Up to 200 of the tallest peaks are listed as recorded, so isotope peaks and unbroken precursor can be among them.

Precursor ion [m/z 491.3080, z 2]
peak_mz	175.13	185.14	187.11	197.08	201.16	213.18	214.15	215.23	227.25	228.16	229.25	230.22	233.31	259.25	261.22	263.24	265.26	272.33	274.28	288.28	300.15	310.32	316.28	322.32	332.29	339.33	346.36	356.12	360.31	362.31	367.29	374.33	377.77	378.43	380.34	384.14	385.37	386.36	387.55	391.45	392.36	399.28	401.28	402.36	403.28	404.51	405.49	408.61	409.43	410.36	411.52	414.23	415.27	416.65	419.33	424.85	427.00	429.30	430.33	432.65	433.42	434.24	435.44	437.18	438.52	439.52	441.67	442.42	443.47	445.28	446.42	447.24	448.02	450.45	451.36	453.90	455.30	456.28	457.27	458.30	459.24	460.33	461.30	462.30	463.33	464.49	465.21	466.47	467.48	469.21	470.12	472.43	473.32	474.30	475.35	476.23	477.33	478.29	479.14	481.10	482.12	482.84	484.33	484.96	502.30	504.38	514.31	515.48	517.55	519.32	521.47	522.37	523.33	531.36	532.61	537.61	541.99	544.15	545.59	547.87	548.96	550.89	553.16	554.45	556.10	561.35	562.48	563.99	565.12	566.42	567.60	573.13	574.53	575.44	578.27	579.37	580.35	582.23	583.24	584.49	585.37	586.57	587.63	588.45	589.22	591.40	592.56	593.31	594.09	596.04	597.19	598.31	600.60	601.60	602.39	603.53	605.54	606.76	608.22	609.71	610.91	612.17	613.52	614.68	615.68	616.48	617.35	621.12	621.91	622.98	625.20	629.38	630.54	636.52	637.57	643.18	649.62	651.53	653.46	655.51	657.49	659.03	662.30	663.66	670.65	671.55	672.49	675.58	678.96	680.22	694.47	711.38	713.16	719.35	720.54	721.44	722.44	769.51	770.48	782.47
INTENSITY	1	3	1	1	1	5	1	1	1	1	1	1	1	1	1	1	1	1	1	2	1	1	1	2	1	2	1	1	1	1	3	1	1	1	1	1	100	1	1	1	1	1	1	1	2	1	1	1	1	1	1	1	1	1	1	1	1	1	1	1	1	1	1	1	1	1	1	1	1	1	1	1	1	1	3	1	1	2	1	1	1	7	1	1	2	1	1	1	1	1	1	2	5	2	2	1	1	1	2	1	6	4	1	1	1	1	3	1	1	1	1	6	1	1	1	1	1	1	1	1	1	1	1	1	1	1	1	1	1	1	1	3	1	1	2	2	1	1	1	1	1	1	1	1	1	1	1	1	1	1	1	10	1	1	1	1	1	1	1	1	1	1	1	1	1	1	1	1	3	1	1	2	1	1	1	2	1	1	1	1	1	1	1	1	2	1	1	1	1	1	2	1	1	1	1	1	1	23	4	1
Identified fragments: 288.28 is y_2, 460.33 is y_4, 769.51 is y_7, 385.37 is y_7++, 213.18 is b_2, 522.37 is b_5, 579.37 is b_6, 185.14 is a_2, 461.30 is y_4 isotope, 523.33 is b_5 isotope, 580.35 is b_6 isotope, 770.48 is y_7 isotope
Interpretation: VLPVLGDLR
Probability correct: 0.99
Formula: C45H80N12O12 | Calculated monoisotopic mass: 980.6019 Da | Error: -0.4 ppm | Cleavages seen: 4 of 8 | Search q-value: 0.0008 | Measured neutral mass: 980.601 Da | Residues whose order the peaks leave open: V1-L2, P3-L5, L8-R9

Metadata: Sample: Magallana gigas. The study asks how hypoxia-reoxygenation stress changes mitochondrial function and the mitochondrial proteome and phosphoproteome of the hypoxia-tolerant Pacific oyster. Gill mitochondria from oysters exposed to normoxia (control), 24 h hypoxia, or hypoxia followed by 1 h reoxygenation were analysed. Total mitochondrial proteome (n=3 per condition) and phosphoprotein-enriched fractions (n=5 per condition) were measured. Sample details: material: gill mitochondria; extract: phosphoprotein-enriched mitochondrial proteins. The proteins underwent trypsin digestion. Low-resolution MS/MS; allow 0.5 m/z on fragment masses.